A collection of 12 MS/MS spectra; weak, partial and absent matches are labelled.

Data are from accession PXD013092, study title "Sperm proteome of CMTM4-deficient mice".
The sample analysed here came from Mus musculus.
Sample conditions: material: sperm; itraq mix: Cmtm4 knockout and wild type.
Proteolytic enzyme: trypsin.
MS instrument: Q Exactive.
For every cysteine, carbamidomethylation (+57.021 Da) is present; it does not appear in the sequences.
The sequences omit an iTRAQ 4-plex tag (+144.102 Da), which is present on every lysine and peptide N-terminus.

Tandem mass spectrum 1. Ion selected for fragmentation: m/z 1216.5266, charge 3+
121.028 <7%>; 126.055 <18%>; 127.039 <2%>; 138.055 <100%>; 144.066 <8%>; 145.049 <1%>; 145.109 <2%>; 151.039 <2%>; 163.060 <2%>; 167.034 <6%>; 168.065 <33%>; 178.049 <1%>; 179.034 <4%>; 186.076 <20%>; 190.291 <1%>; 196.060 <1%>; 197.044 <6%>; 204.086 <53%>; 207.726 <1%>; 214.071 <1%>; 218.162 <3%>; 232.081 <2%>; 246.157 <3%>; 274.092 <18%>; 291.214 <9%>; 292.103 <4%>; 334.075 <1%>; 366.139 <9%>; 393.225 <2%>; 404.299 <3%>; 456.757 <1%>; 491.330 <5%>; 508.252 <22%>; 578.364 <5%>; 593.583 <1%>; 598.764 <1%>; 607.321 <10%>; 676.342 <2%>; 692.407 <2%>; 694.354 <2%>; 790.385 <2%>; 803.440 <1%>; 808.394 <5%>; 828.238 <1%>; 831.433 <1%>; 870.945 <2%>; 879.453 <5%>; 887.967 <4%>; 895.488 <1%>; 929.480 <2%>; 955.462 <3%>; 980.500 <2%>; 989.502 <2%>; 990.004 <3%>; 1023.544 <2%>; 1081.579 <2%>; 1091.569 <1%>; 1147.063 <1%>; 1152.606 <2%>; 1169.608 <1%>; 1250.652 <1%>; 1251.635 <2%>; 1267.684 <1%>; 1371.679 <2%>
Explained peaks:
  291.214 y1
  404.299 y2
  491.330 y3
  578.364 y4
  692.407 y5
  1081.579 y8
  1267.684 y10
  246.157 b1
  393.225 b2
  508.252 b3
  607.321 b4
  694.354 b5
  808.394 b6
  955.462 b7
  803.440 y6-NH3
  1250.652 y10-NH3
  676.342 b5-H2O
  790.385 b6-H2O
  218.162 a1
  138.055 HexNAc fragment oxonium
  144.066 HexNAc fragment oxonium
  168.065 HexNAc-2H2O oxonium
  186.076 HexNAc-H2O oxonium
  204.086 HexNAc oxonium
  274.092 NeuAc-H2O oxonium
  292.103 NeuAc oxonium
  366.139 HexHexNAc oxonium
  887.967 Y0^2
  989.502 Y1^2
  145.109 whole tag
  990.004 Y1^2 13C
What it could be:
#1 TFDVSNFQN[+1872.6505]SSIK	90%

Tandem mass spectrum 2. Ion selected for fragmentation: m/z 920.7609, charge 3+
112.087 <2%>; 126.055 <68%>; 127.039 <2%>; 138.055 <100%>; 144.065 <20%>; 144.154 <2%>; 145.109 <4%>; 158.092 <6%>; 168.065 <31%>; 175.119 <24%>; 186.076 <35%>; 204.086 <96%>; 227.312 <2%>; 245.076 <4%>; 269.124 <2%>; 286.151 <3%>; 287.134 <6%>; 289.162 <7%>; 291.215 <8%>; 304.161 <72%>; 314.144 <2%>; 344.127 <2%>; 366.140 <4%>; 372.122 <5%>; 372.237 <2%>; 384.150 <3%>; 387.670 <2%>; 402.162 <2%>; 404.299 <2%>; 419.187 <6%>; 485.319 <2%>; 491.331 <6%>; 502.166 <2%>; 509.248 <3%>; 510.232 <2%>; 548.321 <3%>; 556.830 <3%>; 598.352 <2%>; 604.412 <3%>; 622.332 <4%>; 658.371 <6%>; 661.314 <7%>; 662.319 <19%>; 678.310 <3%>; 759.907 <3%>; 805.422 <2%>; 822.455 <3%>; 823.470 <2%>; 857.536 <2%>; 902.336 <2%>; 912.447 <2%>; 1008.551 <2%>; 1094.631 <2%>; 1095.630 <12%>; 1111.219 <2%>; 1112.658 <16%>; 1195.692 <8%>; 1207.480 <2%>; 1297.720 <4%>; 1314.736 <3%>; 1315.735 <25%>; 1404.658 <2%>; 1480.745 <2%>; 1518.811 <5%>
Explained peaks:
  291.215 y1
  404.299 y2
  491.331 y3
  604.412 y4
  509.248 b3
  622.332 b4
  822.455 b6
  805.422 b6-NH3
  138.055 HexNAc fragment oxonium
  144.065 HexNAc fragment oxonium
  168.065 HexNAc-2H2O oxonium
  186.076 HexNAc-H2O oxonium
  204.086 HexNAc oxonium
  366.140 HexHexNAc oxonium
  556.830 Y0^2
  658.371 Y1^2
  759.907 Y2^2
  1112.658 Y0
  1315.735 Y1
  1518.811 Y2
  145.109 whole tag
What it could be:
#1 YSNLSLK carrying about 1648 Da of N-glycan of unsettled composition	90%

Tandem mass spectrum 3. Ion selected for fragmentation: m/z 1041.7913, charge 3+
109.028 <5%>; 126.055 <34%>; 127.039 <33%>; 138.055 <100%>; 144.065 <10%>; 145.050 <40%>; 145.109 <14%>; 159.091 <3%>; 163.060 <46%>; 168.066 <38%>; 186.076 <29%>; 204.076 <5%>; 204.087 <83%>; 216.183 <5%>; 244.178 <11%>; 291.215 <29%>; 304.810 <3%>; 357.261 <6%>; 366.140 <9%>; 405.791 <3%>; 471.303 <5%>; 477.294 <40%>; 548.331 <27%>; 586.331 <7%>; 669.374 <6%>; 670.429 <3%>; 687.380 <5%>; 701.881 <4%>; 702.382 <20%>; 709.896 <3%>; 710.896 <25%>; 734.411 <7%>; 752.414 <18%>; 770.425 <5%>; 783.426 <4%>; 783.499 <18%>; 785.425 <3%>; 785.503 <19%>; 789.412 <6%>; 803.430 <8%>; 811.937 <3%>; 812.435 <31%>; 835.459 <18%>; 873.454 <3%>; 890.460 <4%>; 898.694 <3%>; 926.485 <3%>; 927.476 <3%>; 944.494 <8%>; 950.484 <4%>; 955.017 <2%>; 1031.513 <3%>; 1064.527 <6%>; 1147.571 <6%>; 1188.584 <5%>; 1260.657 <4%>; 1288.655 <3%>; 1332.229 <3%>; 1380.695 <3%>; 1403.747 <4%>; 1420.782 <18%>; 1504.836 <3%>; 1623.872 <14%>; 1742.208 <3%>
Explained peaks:
  291.215 y1
  477.294 y2
  548.331 y3
  734.411 y4
  835.459 y5
  950.484 y6
  1064.527 y7
  244.178 b1
  357.261 b2
  471.303 b3
  586.331 b4
  687.380 b5
  873.454 b6
  944.494 b7
  669.374 b5-H2O
  926.485 b7-H2O
  927.476 b7-NH3
  216.183 a1
  138.055 HexNAc fragment oxonium
  144.065 HexNAc fragment oxonium
  168.066 HexNAc-2H2O oxonium
  186.076 HexNAc-H2O oxonium
  204.087 HexNAc oxonium
  366.140 HexHexNAc oxonium
  710.896 Y0^2
  812.435 Y1^2
  1420.782 Y0
  1623.872 Y1
  159.091 imm(W)
  145.109 whole tag
What it could be:
#1 VIN[+1702.5813]DTWAWK	90%

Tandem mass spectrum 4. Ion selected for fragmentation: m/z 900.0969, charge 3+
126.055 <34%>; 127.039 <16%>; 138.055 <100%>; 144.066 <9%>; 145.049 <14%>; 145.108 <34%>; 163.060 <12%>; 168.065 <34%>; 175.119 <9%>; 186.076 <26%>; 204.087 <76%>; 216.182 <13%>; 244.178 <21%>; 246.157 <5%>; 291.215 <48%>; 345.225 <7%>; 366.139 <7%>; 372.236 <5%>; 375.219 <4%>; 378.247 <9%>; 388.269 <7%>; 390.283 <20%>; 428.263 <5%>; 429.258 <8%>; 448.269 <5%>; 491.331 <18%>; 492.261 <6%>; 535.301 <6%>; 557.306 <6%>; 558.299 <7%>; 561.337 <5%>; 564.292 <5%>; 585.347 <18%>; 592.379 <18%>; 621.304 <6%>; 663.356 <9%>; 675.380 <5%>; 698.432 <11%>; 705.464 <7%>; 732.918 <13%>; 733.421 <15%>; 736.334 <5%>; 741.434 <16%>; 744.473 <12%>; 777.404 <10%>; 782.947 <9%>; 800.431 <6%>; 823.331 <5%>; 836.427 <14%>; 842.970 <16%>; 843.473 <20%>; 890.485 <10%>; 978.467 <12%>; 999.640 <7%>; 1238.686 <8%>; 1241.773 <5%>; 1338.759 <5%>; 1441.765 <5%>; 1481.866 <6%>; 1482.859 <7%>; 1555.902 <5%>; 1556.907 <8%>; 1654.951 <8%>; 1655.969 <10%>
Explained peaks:
  291.215 y1
  390.283 y2
  491.331 y3
  592.379 y4
  705.464 y5
  1238.686 y10
  244.178 b1
  448.269 b3
  535.301 b4
  663.356 b5
  777.404 b6
  890.485 b7
  216.182 a1
  138.055 HexNAc fragment oxonium
  144.066 HexNAc fragment oxonium
  168.065 HexNAc-2H2O oxonium
  186.076 HexNAc-H2O oxonium
  204.087 HexNAc oxonium
  366.139 HexHexNAc oxonium
  741.434 Y0^2
  842.970 Y1^2
  1481.866 Y0
  145.108 whole tag
  843.473 Y1^2 13C
  1482.859 Y0 13C
What it could be:
#1 VFGSQN[+1216.4229]LTTVK	90%

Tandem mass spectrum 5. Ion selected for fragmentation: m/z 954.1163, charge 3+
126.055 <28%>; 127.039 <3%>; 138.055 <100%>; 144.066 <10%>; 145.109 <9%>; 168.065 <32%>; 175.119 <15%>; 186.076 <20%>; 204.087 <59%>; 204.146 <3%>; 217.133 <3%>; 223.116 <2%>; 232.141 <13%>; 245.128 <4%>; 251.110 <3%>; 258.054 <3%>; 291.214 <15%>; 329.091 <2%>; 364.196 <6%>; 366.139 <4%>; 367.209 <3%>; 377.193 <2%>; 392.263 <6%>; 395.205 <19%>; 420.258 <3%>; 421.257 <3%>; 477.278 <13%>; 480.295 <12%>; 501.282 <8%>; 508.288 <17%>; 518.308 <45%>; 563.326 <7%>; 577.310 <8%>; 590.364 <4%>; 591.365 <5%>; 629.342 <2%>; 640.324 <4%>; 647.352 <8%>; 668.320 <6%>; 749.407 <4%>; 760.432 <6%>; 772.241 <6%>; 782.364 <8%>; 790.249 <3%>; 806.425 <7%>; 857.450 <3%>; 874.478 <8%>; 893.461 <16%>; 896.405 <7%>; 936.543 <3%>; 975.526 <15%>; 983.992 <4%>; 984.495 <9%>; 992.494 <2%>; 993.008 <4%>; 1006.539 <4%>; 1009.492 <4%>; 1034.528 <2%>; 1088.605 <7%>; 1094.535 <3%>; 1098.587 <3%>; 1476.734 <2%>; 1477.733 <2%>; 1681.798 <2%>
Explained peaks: -
What it could be: unidentified

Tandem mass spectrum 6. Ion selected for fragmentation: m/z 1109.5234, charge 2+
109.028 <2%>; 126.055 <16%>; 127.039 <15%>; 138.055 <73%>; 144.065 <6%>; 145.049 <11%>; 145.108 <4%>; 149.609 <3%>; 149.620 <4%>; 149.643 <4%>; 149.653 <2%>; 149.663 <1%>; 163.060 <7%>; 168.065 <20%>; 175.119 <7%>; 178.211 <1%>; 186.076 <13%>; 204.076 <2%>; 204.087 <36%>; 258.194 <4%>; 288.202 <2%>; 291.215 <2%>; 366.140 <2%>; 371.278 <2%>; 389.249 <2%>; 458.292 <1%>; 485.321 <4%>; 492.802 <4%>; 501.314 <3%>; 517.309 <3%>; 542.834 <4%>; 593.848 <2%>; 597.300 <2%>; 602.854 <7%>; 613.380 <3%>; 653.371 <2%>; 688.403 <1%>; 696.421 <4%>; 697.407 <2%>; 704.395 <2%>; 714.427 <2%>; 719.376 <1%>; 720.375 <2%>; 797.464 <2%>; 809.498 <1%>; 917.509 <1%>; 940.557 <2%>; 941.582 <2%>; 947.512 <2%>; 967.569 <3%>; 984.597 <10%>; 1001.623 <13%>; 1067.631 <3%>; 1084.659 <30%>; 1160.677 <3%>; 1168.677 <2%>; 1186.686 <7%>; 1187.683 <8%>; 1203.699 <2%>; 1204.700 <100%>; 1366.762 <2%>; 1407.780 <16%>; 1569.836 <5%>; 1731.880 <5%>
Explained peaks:
  175.119 y1
  288.202 y2
  389.249 y3
  517.309 y4
  258.194 b1
  371.278 b2
  485.321 b3
  613.380 b4
  714.427 b5
  696.421 b5-H2O
  697.407 b5-NH3
  809.498 b6-H2O
  138.055 HexNAc fragment oxonium
  144.065 HexNAc fragment oxonium
  168.065 HexNAc-2H2O oxonium
  186.076 HexNAc-H2O oxonium
  204.087 HexNAc oxonium
  366.140 HexHexNAc oxonium
  501.314 Y0^2
  602.854 Y1^2
  704.395 Y2^2
  1001.623 Y0
  1204.700 Y1
  1407.780 Y2
  1569.836 Y3
  1731.880 Y4
  145.108 whole tag
What it could be:
#1 LLN[+1216.4229]QTLR	90%

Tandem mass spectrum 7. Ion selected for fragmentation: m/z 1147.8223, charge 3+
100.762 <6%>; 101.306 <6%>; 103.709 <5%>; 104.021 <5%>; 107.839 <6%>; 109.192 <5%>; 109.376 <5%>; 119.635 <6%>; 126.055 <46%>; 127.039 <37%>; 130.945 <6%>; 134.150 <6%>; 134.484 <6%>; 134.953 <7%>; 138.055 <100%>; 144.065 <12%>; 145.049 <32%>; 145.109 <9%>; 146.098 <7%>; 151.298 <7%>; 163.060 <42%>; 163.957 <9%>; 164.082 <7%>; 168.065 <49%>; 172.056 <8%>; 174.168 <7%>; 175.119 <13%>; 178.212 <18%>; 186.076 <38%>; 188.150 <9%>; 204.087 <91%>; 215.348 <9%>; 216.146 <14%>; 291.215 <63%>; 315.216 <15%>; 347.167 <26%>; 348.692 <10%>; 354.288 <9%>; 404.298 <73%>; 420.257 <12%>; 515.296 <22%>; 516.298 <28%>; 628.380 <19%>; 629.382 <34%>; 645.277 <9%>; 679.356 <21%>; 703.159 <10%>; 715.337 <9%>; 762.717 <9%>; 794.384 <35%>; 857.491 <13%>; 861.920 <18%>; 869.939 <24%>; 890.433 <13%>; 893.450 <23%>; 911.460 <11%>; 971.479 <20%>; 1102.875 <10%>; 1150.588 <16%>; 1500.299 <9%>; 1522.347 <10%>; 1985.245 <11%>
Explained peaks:
  291.215 y1
  404.298 y2
  679.356 y4
  794.384 y5
  893.450 y6
  1150.588 y9
  216.146 b1
  315.216 b2
  715.337 b6-H2O
  188.150 a1
  138.055 HexNAc fragment oxonium
  144.065 HexNAc fragment oxonium
  168.065 HexNAc-2H2O oxonium
  186.076 HexNAc-H2O oxonium
  204.087 HexNAc oxonium
  869.939 Y0^2
  971.479 Y1^2
  145.109 whole tag
What it could be:
#1 AVCN[+1702.5813]GSLVDCDLK	90%

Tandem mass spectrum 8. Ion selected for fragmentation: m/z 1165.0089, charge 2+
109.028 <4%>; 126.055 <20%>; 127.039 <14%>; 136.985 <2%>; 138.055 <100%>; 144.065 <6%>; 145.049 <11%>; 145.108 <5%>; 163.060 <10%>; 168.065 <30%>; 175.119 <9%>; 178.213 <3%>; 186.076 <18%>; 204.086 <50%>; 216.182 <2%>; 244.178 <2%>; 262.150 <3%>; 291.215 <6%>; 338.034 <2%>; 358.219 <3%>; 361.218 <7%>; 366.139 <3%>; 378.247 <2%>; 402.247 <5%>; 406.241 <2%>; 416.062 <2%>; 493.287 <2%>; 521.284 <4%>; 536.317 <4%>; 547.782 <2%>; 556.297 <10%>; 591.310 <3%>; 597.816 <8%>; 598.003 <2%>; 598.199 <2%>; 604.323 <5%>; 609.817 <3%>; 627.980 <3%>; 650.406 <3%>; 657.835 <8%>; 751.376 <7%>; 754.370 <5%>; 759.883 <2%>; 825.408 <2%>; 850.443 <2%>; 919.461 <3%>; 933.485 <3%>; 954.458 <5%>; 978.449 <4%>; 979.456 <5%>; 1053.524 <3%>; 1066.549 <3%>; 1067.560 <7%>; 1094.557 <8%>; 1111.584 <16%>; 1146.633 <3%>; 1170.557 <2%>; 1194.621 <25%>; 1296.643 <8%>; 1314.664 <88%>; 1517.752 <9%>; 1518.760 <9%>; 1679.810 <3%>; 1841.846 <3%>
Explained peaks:
  175.119 y1
  262.150 y2
  361.218 y3
  591.310 y5
  754.370 y6
  244.178 b1
  358.219 b2
  521.284 b3
  751.376 b5
  850.443 b6
  604.323 b4-H2O
  919.461 b7-H2O
  216.182 a1
  493.287 a3
  138.055 HexNAc fragment oxonium
  144.065 HexNAc fragment oxonium
  168.065 HexNAc-2H2O oxonium
  186.076 HexNAc-H2O oxonium
  204.086 HexNAc oxonium
  366.139 HexHexNAc oxonium
  556.297 Y0^2
  657.835 Y1^2
  1111.584 Y0
  1314.664 Y1
  1517.752 Y2
  1679.810 Y3
  1841.846 Y4
  145.108 whole tag
  1518.760 Y2 13C
What it could be:
#1 VN[+1216.4229]YTEVSR with an M+1 precursor	90%

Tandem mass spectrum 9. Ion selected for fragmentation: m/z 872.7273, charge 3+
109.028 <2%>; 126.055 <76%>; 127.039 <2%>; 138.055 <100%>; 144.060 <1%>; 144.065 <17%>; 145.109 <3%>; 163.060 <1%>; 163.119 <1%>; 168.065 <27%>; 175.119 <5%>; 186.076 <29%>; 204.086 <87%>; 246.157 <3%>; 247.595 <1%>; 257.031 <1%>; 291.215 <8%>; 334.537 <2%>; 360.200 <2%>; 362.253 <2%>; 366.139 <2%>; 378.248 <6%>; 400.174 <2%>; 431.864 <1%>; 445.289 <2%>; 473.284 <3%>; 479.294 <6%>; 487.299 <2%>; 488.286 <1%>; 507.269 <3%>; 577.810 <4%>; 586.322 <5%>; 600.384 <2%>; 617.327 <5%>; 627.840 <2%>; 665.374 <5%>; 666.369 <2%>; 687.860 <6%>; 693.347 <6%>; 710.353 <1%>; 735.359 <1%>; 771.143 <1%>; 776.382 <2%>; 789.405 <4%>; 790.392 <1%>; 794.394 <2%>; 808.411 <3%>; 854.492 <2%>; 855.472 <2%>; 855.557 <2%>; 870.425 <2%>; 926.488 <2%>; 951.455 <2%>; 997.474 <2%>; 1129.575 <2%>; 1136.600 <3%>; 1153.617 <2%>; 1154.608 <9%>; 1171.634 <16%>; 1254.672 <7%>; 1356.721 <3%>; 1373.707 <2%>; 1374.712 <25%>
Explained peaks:
  291.215 y1
  378.248 y2
  479.294 y3
  665.374 y4
  926.488 y6
  246.157 b1
  507.269 b3
  693.347 b4
  794.394 b5
  776.382 b5-H2O
  138.055 HexNAc fragment oxonium
  144.065 HexNAc fragment oxonium
  168.065 HexNAc-2H2O oxonium
  186.076 HexNAc-H2O oxonium
  204.086 HexNAc oxonium
  366.139 HexHexNAc oxonium
  586.322 Y0^2
  687.860 Y1^2
  789.405 Y2^2
  870.425 Y3^2
  951.455 Y4^2
  1171.634 Y0
  1374.712 Y1
  145.109 whole tag
What it could be:
#1 TFNWTSK with an N-glycan of about 1445 Da, composition not settled	90%

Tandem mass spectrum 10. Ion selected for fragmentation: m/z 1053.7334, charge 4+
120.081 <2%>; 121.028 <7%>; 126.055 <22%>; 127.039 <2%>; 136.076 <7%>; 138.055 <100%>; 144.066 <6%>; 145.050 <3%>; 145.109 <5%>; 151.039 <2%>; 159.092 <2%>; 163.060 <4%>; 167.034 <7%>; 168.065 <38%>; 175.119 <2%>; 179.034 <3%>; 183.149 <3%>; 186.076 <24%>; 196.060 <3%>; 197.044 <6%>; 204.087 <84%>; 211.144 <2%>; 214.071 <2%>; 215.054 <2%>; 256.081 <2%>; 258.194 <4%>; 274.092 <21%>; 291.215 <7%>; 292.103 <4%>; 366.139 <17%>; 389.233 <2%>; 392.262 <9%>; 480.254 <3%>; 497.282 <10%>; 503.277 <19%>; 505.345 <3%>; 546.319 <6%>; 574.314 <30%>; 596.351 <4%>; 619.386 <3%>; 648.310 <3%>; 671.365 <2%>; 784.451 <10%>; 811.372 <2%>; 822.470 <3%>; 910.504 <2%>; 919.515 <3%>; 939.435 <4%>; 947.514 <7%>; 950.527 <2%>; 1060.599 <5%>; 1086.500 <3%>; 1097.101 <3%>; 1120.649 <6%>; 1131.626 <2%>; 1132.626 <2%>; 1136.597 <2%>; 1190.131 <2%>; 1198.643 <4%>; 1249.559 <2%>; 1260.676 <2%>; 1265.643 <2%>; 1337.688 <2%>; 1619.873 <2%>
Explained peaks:
  291.215 y1
  392.262 y2
  505.345 y3
  619.386 y4
  1619.873 y12
  258.194 b1
  389.233 b2
  503.277 b3
  574.314 b4
  671.365 b5
  784.451 b6
  947.514 b7
  1060.599 b8
  1131.626 b9
  1260.676 b10
  546.319 a4
  919.515 a7
  138.055 HexNAc fragment oxonium
  144.066 HexNAc fragment oxonium
  168.065 HexNAc-2H2O oxonium
  186.076 HexNAc-H2O oxonium
  204.087 HexNAc oxonium
  274.092 NeuAc-H2O oxonium
  292.103 NeuAc oxonium
  366.139 HexHexNAc oxonium
  1097.101 Y0^2
  1198.643 Y1^2
  183.149 int. PL-CO
  211.144 int. PL
  136.076 imm(Y)
  159.092 imm(W)
  145.109 whole tag
  1132.626 b9 13C
What it could be:
#1 LMNAPLYLAEWQNITK plus an N-glycan near 2019 Da; its composition is open	90%

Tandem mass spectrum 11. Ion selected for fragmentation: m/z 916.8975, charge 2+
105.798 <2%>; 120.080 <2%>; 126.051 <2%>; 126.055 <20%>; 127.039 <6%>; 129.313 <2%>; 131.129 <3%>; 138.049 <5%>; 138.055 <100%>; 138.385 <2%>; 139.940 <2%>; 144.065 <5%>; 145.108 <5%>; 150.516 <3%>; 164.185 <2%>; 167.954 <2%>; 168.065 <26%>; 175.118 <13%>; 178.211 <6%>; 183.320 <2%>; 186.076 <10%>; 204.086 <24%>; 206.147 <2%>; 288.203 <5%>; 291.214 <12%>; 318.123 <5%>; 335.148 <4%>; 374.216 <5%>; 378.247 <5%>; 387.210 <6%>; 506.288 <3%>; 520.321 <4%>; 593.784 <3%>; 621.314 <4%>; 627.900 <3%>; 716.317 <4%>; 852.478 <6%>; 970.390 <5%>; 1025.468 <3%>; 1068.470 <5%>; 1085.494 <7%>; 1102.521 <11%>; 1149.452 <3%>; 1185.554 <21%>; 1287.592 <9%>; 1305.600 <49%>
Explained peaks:
  175.118 y1
  335.148 y2
  716.317 y5
  387.210 b2
  621.314 b4
  318.123 y2-NH3
  506.288 a3
  138.055 HexNAc fragment oxonium
  144.065 HexNAc fragment oxonium
  168.065 HexNAc-2H2O oxonium
  186.076 HexNAc-H2O oxonium
  204.086 HexNAc oxonium
  1102.521 Y0
  1305.600 Y1
  120.080 imm(F)
  145.108 whole tag
What it could be:
#1 QN[+730.2644]FSFCR	90%

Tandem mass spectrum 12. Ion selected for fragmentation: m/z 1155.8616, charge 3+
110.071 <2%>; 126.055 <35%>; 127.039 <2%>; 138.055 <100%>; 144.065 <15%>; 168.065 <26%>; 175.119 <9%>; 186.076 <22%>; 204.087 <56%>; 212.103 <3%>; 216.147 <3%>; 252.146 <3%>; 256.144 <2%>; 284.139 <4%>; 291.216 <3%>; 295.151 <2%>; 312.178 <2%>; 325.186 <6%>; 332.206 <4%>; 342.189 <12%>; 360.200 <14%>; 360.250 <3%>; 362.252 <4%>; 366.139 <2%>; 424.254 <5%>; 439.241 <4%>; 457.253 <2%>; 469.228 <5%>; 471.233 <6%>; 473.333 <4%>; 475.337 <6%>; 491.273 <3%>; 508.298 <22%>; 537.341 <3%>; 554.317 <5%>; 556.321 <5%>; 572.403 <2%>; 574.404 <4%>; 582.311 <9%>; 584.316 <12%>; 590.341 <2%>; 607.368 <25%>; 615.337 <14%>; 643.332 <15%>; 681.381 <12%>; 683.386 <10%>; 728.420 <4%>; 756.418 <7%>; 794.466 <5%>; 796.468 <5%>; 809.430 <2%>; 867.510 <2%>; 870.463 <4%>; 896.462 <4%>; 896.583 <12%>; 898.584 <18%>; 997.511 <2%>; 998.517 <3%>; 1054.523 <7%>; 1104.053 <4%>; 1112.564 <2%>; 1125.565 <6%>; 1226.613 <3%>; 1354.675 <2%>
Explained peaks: -
What it could be: unknown